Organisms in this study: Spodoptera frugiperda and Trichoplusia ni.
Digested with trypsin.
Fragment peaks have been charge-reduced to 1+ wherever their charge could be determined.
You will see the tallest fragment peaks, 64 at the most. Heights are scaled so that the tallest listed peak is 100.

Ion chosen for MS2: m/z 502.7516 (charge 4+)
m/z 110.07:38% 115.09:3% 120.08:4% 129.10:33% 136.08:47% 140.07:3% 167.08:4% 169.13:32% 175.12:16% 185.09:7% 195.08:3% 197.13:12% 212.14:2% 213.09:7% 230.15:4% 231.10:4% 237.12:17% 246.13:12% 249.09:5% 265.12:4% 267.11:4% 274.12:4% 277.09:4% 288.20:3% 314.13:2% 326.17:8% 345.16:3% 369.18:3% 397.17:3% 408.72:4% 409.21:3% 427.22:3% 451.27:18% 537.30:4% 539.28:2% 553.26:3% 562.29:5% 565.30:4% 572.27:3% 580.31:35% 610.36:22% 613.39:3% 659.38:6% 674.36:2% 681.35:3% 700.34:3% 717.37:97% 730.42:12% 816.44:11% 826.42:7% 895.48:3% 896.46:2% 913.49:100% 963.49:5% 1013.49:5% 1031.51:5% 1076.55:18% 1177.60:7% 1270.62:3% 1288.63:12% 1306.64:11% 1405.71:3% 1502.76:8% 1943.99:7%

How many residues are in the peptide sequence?
Residues: 16.

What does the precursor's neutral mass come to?
Result 2006.977 Da; calc: (m/z − 1.00728) × 4.

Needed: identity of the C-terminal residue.
That is arginine (R).

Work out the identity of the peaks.
ion	m/z
y_7	913.49
y_5	717.37
imm(Y)	136.08
imm(H)	110.07
y_4	580.31
internal PV-28	169.13
y_3	451.27
y_8	1076.55
internal TY-28	237.12
y_1	175.12
internal PV	197.13
y_10-18	1288.63
y_6	816.44
y_10	1306.64
y_12	1502.76
internal PVE	326.17
b_2-64	213.09
y_9	1177.60
y_4-18	562.29
b_9-64	1031.51
a_2	249.09
b_2	277.09
y_6^2+	408.72
internal TK	230.15
internal TY	265.12
internal ET	231.10
internal HE	267.11
internal PVET	427.22
y_7-18	895.48
y_5-17	700.34
y_11	1405.71
y_2	288.20
b_3-64	314.13
y_7-17	896.46
internal TK-18	212.14
b_5-64	539.28

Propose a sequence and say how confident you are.
1. M(ox)ETKPVETYPVHEYLR (99%)

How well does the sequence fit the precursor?
That is an error of +0.1 ppm, since the calculated m/z is 502.7516.

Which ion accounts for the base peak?
Assignment for m/z 913.49: y_7, i.e. the last 7 residues (PVHEYLR), charge 1+.

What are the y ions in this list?
y1, y2, y3, y4, y5, y6, y7, y8, y9, y10, y11 and y12.